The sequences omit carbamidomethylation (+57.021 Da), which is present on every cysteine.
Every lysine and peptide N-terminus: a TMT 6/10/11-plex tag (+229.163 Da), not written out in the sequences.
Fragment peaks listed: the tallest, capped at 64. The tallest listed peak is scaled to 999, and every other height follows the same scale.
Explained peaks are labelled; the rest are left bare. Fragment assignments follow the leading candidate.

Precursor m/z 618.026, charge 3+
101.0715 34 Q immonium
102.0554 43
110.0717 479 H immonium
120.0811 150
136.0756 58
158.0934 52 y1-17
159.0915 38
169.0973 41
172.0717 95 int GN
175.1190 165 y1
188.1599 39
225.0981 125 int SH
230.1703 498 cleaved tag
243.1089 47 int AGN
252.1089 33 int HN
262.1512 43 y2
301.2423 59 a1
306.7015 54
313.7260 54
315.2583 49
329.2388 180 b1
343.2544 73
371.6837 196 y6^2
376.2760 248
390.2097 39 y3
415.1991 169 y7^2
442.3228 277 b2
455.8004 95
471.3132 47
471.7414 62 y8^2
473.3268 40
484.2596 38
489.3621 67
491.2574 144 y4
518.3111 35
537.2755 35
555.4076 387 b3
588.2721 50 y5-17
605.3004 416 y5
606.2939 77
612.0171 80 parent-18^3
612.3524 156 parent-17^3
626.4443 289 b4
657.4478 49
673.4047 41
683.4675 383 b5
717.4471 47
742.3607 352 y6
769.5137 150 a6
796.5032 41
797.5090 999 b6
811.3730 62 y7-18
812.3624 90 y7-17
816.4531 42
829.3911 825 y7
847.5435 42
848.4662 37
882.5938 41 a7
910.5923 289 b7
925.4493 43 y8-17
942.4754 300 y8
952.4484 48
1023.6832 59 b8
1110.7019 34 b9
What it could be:
1. VILAGNLLSHNTQSR (99%)
Mods: only the fixed ones
Calculated monoisotopic mass: 1851.0529 Da
Matched intensity: 83%
Cleavages seen: 14 of 14
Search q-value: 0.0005
Organism: Mus musculus
Neutral mass: 1851.056 Da
Order not shown by the fragments: none

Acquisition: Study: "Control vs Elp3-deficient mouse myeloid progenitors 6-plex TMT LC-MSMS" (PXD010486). The sample under study is from Mus musculus. Sample details: material: bone marrow myeloid progenitor cells (Lineage- Sca1- Kit+); genotypes mixed: control (Elp3 floxed) and Elp3-deficient (Elp3 floxed vav-iCre), 3 each. Proteolysis: trypsin. What were the spectra measured on? Q Exactive.